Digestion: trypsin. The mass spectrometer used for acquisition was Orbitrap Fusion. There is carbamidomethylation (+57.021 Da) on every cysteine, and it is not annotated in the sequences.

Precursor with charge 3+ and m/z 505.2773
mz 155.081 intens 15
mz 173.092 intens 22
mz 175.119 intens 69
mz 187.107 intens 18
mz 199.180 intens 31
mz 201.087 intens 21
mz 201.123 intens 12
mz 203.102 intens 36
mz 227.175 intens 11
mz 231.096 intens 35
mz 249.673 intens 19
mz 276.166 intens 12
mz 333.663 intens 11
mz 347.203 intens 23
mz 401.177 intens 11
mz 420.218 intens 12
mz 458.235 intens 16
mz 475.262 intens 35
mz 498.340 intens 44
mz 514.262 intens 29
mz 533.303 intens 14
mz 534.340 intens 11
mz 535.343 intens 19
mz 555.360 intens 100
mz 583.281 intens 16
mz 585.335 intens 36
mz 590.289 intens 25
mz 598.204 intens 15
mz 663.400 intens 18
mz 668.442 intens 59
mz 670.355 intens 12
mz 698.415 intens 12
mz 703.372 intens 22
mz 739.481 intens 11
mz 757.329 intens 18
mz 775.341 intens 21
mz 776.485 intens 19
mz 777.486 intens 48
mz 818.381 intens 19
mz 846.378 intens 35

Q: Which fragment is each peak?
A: 175.119 (y1); 498.340 (y4); 249.673 (y4(2+)); 555.360 (y5); 668.442 (y6); 739.481 (y7); 401.177 (b3); 514.262 (b4); 775.341 (b6); 846.378 (b7); 670.355 (b12(2+)); 757.329 (b6-H2O); 818.381 (a7); 155.081 (int(GP)); 173.092 (int(TA)); 199.180 (int(LL-CO)); 227.175 (int(LL))

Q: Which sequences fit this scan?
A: DREICTAIGPLLR
How sure: confident

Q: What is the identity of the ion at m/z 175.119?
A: It is y1 at m/z 175.119: the last residue (R), charge 1+.

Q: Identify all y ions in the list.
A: y1, y4, y5, y6 and y7.